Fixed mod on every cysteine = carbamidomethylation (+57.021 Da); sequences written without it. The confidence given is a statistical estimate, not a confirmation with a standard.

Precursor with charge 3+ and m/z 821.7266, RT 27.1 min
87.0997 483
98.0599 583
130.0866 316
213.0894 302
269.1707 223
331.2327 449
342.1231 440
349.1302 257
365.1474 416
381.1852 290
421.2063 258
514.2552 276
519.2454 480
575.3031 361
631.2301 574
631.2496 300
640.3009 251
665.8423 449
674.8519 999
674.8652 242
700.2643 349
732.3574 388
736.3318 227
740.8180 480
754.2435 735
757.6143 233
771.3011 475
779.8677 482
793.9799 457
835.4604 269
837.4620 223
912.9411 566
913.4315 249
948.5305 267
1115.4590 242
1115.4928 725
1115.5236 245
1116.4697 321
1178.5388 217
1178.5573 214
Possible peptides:
1. PLGDWAAGTMDPESSIFIEDAIK: fairly high, 90%
PTMs: none
Molecular formula: C110H167N25O37S
Theoretical neutral mass: 2462.1675 Da
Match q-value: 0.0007
Organism: Homo sapiens
Measured neutral mass: 2462.158 Da
Residues the ladder does not order: P1-A6, A7-M10, P12-S15, F17-I18, E19-D20, A21-K23
Peak identities: 331.2327 = y(3); 575.3031 = y(5); 835.4604 = y(7); 948.5305 = y(8); 674.8519 = y(12)^2+; 732.3574 = y(13)^2+; 640.3009 = b(6); 1115.4928 = b(11); 130.0866 = y(1)-NH3; 665.8423 = y(12)-H2O^2+

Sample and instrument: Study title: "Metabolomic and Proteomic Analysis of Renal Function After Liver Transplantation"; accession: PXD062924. organism=Homo sapiens. Experimental condition: run type: pooled QC; method: iterative MS/MS, 4 µl injection, HSA/immunoglobulin depleted. Proteolysis: trypsin. Fragmentation type: CID.